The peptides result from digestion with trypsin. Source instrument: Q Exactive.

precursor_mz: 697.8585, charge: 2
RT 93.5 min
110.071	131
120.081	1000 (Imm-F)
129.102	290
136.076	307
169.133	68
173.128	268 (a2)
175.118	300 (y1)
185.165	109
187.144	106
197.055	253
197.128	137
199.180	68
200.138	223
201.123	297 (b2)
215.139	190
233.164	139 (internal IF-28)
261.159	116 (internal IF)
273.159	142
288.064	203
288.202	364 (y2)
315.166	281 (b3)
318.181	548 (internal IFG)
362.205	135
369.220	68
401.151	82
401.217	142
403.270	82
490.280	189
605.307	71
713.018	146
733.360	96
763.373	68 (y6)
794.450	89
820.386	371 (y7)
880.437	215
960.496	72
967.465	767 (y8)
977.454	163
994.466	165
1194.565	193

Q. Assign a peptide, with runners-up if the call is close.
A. {"SINIFGSSWDIR": "confident, 99%"}